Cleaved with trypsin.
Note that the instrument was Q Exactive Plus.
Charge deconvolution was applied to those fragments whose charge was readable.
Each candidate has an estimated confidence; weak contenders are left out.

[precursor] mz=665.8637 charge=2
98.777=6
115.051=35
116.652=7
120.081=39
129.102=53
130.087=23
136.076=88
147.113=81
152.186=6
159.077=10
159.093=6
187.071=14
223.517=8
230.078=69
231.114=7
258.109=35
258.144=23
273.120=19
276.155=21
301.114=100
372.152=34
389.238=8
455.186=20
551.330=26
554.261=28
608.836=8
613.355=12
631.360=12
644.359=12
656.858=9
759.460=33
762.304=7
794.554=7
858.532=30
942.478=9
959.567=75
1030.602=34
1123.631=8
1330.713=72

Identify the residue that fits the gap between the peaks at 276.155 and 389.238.
Observed 113.083, residue mass 113.084, matched to leucine or isoleucine (L/I).

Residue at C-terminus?
Lysine, symbol K.

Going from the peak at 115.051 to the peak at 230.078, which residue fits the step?
Here the gap is 115.027, a match for aspartate (D) with its residue mass of 115.027.

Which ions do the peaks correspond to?
147.113 [y1 +K], 276.155 [y2 +E], 389.238 [y3 +L], 631.360 [y5 +EL], 759.460 [y6 +K], 858.532 [y7 +V], 959.567 [y8 +T], 1030.602 [y9 +A], 551.330 [y10²⁺ +A], 608.836 [y11²⁺ +D], 115.051 [b1 +[Carbamyl]-A], 230.078 [b2 +D], 301.114 [b3 +A], 372.152 [b4 +A], 942.478 [b9], 129.102 [y1-H2O], 130.087 [y1-NH3], 258.144 [y2-H2O], 613.355 [y5-H2O], 455.186 [b5-H2O], 554.261 [b6-H2O], 273.120 [a3], 656.858 [p-H2O²⁺], 1330.713 [p], 159.077 [int(DA-CO)], 187.071 [int(DA)], 258.109 [int(DAA)]

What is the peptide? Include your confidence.
[Carbamyl]-ADAATVKELLEK
Confidence: fairly confident